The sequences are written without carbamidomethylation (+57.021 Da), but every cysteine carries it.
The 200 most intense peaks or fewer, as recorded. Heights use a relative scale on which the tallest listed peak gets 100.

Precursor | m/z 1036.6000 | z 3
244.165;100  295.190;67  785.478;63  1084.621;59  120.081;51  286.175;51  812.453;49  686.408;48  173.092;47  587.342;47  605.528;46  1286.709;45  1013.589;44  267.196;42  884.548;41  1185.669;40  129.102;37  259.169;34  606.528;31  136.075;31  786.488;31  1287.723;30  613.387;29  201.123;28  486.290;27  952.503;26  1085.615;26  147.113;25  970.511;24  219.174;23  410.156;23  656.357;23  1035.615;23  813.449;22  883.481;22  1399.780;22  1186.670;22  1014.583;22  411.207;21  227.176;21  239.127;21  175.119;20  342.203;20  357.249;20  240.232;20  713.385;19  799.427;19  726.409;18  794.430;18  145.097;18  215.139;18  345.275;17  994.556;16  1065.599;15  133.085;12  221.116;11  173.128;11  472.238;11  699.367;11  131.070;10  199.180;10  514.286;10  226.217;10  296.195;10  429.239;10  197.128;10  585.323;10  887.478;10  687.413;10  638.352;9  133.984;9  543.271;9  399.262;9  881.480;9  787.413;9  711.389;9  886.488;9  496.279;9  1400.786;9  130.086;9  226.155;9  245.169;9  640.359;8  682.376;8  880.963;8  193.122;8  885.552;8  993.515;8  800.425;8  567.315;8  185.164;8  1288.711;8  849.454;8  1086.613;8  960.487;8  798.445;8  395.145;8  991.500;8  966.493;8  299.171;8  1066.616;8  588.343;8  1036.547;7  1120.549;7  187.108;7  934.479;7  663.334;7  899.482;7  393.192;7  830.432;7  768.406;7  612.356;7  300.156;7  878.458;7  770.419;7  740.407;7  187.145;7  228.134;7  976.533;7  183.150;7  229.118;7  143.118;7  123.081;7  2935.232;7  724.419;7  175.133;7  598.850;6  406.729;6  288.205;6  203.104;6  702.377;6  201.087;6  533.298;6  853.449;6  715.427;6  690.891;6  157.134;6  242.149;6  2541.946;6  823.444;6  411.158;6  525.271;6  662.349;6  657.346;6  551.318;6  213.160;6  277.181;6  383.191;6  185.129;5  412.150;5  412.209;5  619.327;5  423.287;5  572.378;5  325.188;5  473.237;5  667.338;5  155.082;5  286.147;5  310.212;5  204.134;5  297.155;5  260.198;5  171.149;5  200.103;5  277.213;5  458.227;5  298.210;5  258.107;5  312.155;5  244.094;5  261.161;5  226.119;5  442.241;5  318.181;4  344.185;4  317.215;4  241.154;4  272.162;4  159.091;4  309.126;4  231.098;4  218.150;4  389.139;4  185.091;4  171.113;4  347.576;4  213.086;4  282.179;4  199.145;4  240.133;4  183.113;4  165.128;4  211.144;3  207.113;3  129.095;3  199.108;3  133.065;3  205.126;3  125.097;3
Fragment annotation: y2 at 244.165; y7 at 785.478; y10 at 1084.621; int(TAL) at 286.175; y6 at 686.408; y5 at 587.342; y12 at 1286.709; y9 at 1013.589; y8 at 884.548; y11 at 1185.669; y1-H2O at 129.102; y7 M+1 at 786.488; y12 M+1 at 1287.723; y4 at 486.290; y10 M+1 at 1085.615; y1 at 147.113; y13 at 1399.780; y11 M+1 at 1186.670; int(LLD) at 342.203; y3 at 357.249; y6 M+1 at 687.413; int(TALL) at 399.262; y13 M+1 at 1400.786; y1-NH3 at 130.086; y2-H2O at 226.155; y2 M+1 at 245.169; y8 M+1 at 885.552; y10 M+2 at 1086.613; b16 2+ at 798.445; int(AAGV) at 299.171; y10-H2O at 1066.616; y5 M+1 at 588.343; int(LDA) at 300.156; int(AGV) at 228.134; y20-NH3 2+ at 976.533; int(AAG) at 200.103; int(ALL) at 298.210; int(DAA) at 258.107; b2 at 272.162
Proposed sequence: (ac)-TKVVRTALLDAAGVASLLTTAEVVVTEIPK
Confidence: 0.50
Lower-ranked matches: TK(ac)VVRTALLDAAGVASLLTTAEVVVTEIPK [0.40]
The peaks do not settle the modification site.
Organism: Homo sapiens

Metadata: Organism(s): Homo sapiens. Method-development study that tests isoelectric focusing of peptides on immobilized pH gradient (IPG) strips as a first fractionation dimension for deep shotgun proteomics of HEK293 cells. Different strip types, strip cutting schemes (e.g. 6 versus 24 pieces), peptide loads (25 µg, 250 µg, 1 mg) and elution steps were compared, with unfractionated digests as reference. Sample details: run type: fraction series; strain: HEK293; material: cells; dose: 250 µg peptide; fraction: 04. MS/MS fragmentation: HCD.